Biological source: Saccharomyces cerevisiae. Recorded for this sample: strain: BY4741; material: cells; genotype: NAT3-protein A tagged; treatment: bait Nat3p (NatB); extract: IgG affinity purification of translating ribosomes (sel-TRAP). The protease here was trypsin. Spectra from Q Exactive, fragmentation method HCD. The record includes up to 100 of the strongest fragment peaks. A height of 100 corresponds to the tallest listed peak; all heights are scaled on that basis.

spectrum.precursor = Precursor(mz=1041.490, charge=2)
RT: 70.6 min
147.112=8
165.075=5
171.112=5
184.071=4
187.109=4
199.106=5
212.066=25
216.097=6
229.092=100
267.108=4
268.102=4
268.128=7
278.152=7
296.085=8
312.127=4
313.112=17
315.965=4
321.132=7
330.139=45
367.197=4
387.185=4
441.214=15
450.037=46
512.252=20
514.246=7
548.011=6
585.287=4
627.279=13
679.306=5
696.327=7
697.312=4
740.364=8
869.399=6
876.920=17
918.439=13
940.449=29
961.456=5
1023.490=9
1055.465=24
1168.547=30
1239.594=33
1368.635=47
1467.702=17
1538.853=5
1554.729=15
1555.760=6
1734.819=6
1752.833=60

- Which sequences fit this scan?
  NNTPTSVEALDAELDAYMK - 99%

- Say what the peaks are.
  y1 147.112, y2 278.152, y3 441.214, y4 512.252, y5 627.279, y6 740.364, y7 869.399, y8 940.449, y9 1055.465, y10 1168.547, y11 1239.594, y12 1368.635, y13 1467.702, y14 1554.729, y16 1752.833, y16^2 876.920, b2 229.092, b3 330.139, y16-H2O 1734.819, y17-H2O^2 918.439, b2-NH3 212.066, b3-H2O 312.127, b3-NH3 313.112, b7-H2O 696.327, b7-NH3 697.312, TP-CO internal 171.112, SV internal 187.109, TP internal 199.106, NT internal 216.097, TPTS internal 387.185, PTSVE internal 514.246, PTSVEA internal 585.287

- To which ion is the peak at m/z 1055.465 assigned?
  m/z: 1055.465 | Ion: y9 | Description: the last 9 residues (DAELDAYMK), charge 1+

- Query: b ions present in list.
  b2 and b3.

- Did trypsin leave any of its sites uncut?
  The peptide contains none.

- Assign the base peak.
  m/z 229.092, ion b2, the first 2 residues (NN), charge 1+.